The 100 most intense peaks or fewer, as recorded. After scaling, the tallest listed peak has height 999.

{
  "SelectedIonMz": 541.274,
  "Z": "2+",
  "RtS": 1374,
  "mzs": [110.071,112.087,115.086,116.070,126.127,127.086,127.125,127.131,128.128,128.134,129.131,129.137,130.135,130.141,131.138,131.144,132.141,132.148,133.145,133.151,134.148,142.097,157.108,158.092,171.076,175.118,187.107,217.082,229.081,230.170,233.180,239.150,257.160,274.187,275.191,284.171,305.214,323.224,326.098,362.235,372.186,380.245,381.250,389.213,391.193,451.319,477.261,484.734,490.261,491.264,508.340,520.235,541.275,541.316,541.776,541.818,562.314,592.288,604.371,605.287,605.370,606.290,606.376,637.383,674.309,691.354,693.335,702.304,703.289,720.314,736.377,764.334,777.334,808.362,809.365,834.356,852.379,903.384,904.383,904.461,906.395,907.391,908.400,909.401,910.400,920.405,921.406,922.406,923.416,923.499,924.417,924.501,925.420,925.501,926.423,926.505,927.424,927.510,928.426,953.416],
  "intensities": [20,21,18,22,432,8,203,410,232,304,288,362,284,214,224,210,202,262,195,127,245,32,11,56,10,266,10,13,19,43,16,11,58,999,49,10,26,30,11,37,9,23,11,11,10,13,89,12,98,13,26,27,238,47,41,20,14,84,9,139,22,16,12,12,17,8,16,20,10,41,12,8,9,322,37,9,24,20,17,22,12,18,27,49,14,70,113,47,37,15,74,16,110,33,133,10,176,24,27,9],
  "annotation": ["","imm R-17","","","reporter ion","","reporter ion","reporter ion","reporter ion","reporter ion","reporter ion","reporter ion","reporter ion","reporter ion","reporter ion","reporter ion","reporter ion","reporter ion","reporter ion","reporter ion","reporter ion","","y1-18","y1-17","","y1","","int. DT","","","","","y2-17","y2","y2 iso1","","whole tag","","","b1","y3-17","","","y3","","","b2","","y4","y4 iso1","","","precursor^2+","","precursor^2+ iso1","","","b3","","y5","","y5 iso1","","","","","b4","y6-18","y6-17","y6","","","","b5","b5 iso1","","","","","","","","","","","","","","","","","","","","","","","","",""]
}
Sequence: (+304.21)-GN(+0.98)DTDVR (99%)
Modified residues: a TMTpro tag on the N-terminus and deamidation on N2
Monoisotopic mass: 1080.5372 Da
Intensity explained: 80%
Taxon: Homo sapiens

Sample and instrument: Sample: Homo sapiens. Enzymatic digestion was performed using trypsin. Data were collected with HCD fragmentation on Orbitrap Exploris 480.